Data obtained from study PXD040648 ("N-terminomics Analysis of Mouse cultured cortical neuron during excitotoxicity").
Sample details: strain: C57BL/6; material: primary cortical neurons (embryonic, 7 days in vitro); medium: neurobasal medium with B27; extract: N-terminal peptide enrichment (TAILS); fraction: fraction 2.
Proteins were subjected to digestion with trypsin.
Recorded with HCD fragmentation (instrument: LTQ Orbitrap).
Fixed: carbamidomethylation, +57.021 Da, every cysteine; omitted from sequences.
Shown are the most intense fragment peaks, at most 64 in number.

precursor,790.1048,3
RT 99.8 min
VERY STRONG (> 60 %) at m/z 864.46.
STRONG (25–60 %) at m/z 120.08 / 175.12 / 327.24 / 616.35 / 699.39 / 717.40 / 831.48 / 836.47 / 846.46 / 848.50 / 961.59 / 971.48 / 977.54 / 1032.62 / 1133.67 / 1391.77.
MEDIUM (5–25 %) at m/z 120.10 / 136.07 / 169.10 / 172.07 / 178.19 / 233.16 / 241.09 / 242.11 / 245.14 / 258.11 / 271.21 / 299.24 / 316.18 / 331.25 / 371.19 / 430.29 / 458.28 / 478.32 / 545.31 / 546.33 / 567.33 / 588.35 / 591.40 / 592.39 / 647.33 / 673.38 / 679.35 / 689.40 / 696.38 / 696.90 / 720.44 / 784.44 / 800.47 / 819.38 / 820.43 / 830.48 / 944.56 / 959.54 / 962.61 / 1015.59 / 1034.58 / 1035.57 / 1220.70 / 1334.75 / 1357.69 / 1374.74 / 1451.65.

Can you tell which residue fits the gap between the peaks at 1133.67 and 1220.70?
The gap equals 87.03 and corresponds to serine (S), which has a residue mass of 87.03.

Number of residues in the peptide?
Residue count: 21.

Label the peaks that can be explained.
y1+ +R: 175.12
y2+ +K(+28.03): 331.25
y3+ +F: 478.32
y4+ +L: 591.40
y5+ +E: 720.44
y6+ +Q: 848.50
y7+ +I: 961.59
y8+ +A: 1032.62
y9+ +T: 1133.67
y9++: 567.33
y10+ +S: 1220.70
y11+ +N: 1334.75
y12+ +G: 1391.77
y12++: 696.38
y18++: 1035.57
b6+: 616.35
b7+ +T: 717.40
b8+ +F: 864.46
b9+ +I: 977.54
b10+ +G: 1034.58
y6-H2O+: 830.48
y6-NH3+: 831.48
y7-NH3+: 944.56
y8-NH3+: 1015.59
y12-NH3+: 1374.74
b7-H2O+: 699.39
b8-H2O+: 846.46
b9-H2O+: 959.54
a3+: 271.21
a6+: 588.35
a7+: 689.40
a8+: 836.47
prec-NH3+++: 784.44
GN internal: 172.07
QE internal: 258.11
IQE internal: 371.19
ELFK(+28.03) internal: 546.33
imm. F: 120.08

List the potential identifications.
* GLKM(+15.99)AVTFIGNSTAIQELFK(+28.03)R, probability 0.90

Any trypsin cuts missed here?
Missed cleavage count: 1; located after K3.

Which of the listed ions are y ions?
y1, y2, y3, y4, y5, y6, y7, y8, y9, y10, y11, y12 and y18.